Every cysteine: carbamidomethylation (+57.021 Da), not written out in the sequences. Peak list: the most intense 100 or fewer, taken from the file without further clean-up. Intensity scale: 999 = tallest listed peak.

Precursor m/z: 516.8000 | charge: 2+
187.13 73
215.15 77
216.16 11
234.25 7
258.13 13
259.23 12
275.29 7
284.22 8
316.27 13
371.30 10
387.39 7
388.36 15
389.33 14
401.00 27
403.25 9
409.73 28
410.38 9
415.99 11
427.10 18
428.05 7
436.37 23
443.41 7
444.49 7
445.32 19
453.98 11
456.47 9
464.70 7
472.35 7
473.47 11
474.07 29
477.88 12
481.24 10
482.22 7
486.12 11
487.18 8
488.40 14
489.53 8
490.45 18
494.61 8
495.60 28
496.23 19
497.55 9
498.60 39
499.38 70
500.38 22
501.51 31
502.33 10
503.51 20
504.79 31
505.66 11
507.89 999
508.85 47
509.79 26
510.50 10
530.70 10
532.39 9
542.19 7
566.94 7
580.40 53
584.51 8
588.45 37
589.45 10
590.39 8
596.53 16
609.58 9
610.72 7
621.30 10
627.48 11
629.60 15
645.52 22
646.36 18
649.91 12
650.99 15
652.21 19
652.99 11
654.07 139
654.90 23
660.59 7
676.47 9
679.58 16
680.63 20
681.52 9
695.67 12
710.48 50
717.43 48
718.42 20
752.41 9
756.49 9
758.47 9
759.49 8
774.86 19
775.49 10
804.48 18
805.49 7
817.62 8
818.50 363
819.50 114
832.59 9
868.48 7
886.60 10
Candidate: TLTESLIQK, 99%
PTMs: none
Theoretical neutral mass: 1031.5863 Da
Bond coverage: 5 of 8
Order taken from the database: T1-L2, I7-K9
Peaks accounted for:
| m/z | ion |
|---|---|
| 187.13 | a2 |
| 215.15 | b2 |
| 409.73 | y7++ |
| 501.51 | y4 |
| 502.33 | y4 isotope |
| 507.89 | p-H2O++ |
| 588.45 | y5 |
| 589.45 | y5 isotope |
| 645.52 | b6 |
| 717.43 | y6 |
| 718.42 | y6 isotope |
| 818.50 | y7 |
| 819.50 | y7 isotope |

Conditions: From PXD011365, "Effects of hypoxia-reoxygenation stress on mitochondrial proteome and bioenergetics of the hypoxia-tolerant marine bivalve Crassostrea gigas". In terms of species, the sample is from Magallana gigas. Sample conditions: material: gill mitochondria; extract: phosphoprotein-enriched mitochondrial proteins. Enzymatic digestion was performed using trypsin. Low-resolution MS/MS; allow 0.5 m/z on fragment masses.